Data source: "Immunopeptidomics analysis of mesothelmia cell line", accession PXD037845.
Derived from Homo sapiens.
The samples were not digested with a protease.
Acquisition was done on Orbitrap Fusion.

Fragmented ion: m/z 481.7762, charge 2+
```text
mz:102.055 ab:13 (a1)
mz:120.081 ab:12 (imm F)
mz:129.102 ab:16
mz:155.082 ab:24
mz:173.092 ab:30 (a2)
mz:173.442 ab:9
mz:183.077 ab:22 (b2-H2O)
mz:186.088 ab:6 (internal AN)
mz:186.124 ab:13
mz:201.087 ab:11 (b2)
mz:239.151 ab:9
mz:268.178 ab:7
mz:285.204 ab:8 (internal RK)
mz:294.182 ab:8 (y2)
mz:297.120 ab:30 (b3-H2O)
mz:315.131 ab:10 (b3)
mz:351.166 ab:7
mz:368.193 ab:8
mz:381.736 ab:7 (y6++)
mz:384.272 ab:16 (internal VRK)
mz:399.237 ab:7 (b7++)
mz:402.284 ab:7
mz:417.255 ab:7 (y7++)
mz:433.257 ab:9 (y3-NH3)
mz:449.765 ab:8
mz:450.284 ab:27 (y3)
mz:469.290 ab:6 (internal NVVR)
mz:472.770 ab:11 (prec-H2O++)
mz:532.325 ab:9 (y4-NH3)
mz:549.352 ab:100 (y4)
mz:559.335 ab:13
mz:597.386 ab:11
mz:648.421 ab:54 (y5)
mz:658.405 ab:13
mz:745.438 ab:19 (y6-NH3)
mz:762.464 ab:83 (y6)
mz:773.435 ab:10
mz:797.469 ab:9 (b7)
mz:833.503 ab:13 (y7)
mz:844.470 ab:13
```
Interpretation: EANVVRKF
Confidence: very strong
Modified residues: none
Theoretical neutral mass: 961.5345 Da
Precursor mass error: +3.5 ppm
Protein match: Sulfhydryl oxidase 1 (QSOX1, O00391)
Residues: 222-229